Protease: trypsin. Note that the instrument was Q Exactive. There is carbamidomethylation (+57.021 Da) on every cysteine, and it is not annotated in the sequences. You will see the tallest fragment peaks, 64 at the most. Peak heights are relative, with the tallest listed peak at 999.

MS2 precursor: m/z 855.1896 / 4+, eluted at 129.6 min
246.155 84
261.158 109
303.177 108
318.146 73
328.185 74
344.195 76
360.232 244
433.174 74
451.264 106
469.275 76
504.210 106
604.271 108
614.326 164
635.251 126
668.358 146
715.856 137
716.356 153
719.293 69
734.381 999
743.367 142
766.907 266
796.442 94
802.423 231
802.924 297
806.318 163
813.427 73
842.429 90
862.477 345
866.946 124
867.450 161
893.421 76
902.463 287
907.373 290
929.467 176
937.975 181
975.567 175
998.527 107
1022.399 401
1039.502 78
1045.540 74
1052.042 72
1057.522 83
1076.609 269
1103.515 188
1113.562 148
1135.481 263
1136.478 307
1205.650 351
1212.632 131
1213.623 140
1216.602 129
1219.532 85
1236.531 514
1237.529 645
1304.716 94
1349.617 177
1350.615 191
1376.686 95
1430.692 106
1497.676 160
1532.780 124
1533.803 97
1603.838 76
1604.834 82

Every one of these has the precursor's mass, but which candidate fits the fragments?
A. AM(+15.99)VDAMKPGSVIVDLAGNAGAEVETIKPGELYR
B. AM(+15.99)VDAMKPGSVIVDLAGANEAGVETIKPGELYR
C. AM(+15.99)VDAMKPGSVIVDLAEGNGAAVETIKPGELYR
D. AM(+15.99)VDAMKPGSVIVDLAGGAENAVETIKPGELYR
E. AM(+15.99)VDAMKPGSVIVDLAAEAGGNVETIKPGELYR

Option E. b and y ions matched to peaks: 19 for A, 19 for B, 19 for C, 19 for D and 23 for E.

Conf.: 99%
Peak assignments: 734.381 y6, 1205.650 y10, 862.477 y7, 802.924 y15(2+) iso1, 902.463 y17(2+), 1076.609 y9, 766.907 y14(2+), 802.423 y15(2+), 1103.515 b11, 937.975 y18(2+), 929.467 y18-17(2+), 975.567 y8, 867.450 y16(2+) iso1, 716.356 b14(2+) iso1, 715.856 b14(2+), 1216.602 b12, 635.251 b6, 866.946 y16(2+), 451.264 y3, 1430.692 b14, 504.210 b5, 1304.716 y11, 1057.522 b22(2+), 1604.834 y15 iso1, 1603.838 y15, 433.174 b4, 328.185 internal IVD, 318.146 b3, 1052.042 y20(2+)
Likely interfering peptide: VLFITLDTSDEDNAR, 2+, precursor 854.92. Ions: 246.155 y2, 604.271 y5, 719.293 y6, 907.373 y8, 1022.399 y9, 1135.481 y10, 1236.531 y11, 1349.617 y12